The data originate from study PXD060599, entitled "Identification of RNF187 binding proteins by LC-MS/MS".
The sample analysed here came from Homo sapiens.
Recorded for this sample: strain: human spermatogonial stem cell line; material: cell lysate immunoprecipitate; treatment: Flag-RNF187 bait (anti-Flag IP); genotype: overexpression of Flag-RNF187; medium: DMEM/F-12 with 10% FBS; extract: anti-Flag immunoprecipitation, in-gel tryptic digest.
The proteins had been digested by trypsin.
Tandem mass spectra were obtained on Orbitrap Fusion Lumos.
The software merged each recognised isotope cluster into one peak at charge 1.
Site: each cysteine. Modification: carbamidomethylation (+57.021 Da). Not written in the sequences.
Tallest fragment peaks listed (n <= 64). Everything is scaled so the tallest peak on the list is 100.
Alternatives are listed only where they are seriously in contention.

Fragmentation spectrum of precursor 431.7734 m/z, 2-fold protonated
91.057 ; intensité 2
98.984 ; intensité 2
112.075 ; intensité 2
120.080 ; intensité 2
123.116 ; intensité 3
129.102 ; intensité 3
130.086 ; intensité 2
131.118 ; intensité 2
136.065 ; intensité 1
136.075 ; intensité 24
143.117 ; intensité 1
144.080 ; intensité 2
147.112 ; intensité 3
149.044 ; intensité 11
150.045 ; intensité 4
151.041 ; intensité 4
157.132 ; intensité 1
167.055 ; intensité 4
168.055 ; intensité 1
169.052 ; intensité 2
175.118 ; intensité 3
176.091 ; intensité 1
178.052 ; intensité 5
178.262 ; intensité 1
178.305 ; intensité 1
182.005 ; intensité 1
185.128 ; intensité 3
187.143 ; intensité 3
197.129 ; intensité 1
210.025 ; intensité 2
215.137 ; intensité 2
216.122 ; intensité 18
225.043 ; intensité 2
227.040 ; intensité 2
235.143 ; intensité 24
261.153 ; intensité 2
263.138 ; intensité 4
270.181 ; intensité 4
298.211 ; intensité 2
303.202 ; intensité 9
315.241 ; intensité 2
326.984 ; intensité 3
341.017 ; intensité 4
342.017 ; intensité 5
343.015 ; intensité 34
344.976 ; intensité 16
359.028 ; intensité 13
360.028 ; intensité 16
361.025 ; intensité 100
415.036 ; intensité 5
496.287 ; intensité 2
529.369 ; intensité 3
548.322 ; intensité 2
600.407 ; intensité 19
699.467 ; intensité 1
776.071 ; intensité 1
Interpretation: YVALLK(+27.99)K
Assignment confidence: 75%
Next best: other (25%)
Observed mass: 861.532 Da
Ions assigned: 235.14 [a2]; 136.08 [imm Y]; 600.41 [y5]; 303.20 [y2]; 263.14 [b2]; 129.10 [y1-H2O]; 529.37 [y4]; 147.11 [y1]; 298.21 [ALL internal]; 130.09 [y1-NH3]; 699.47 [y6]